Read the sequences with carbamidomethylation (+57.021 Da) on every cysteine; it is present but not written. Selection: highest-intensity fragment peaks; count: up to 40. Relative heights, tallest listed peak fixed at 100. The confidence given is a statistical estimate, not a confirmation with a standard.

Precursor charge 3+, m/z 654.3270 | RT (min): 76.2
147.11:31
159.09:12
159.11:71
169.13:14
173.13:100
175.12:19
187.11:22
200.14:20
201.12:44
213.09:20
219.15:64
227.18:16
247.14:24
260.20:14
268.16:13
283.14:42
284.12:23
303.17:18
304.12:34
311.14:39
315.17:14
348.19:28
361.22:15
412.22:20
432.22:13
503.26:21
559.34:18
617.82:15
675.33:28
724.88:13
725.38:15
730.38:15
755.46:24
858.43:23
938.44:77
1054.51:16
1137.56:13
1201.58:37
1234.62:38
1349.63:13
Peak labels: {"y1 +R": 175.12, "y3 +GA": 303.17, "y4 +E": 432.22, "y5 +A": 503.26, "y7 +NL": 730.38, "y10 +PYF": 1137.56, "y11 +P": 1234.62, "y11^2+": 617.82, "b17^2+": 858.43}
Best hit: AGGGFSLHPPYFNLAEGAR
Estimated probability: 0.90
Modified residues: none; Precursor error: +0.0 ppm; Share of listed intensity explained: 16%; Bonds covered: 8 of 18; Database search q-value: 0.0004; Protein match: Laminin subunit alpha-5 (LAMA5, A0A3Q1MA79); Species: Bos taurus; Neutral mass: 1959.959 Da; Peptide ends: one end was not made by the enzyme

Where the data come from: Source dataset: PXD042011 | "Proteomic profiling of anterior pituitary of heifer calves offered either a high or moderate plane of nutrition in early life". The biological material was derived from Bos taurus. Experimental condition: material: anterior pituitary; time: 21 weeks of age. The peptides result from digestion with trypsin. Setup: Q Exactive HF, HCD.